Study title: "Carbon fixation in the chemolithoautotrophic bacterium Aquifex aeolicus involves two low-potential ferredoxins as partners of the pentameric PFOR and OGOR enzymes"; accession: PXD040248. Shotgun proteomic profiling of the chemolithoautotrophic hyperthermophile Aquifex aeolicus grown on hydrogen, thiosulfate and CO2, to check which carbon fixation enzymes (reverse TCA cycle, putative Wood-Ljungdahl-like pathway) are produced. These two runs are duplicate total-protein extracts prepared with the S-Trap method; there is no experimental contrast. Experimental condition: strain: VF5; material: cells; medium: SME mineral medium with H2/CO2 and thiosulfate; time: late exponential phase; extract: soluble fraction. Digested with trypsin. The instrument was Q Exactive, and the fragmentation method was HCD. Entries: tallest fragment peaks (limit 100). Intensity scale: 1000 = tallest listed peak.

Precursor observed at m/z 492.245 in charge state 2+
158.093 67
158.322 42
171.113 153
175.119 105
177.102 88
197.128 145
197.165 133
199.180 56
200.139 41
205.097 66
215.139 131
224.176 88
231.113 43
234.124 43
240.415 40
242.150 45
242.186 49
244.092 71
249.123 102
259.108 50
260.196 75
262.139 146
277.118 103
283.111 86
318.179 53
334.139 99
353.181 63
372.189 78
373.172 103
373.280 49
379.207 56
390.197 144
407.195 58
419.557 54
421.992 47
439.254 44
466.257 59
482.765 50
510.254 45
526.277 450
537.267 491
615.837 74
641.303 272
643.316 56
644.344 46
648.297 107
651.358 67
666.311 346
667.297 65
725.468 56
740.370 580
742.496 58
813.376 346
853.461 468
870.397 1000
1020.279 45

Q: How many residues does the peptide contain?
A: 8 residues.

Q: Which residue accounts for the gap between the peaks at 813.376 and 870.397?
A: Gap of 57.021 observed, consistent with residue mass 57.021 for glycine (G).

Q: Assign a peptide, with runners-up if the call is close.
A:
1. LGFEFQDK | almost certain, 99%

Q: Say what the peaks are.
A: 171.113 b2+; 177.102 internal GF-CO; 205.097 internal GF; 244.092 internal QD; 249.123 internal FE-CO; 259.108 internal FE-H2O; 262.139 y2+; 277.118 internal FE; 318.179 b3+; 334.139 internal GFE; 372.189 y3-H2O+; 373.172 y3-NH3+; 390.197 y3+; 407.195 y6++; 537.267 y4+; 648.297 y5-H2O+; 666.311 y5+; 813.376 y6+; 870.397 y7+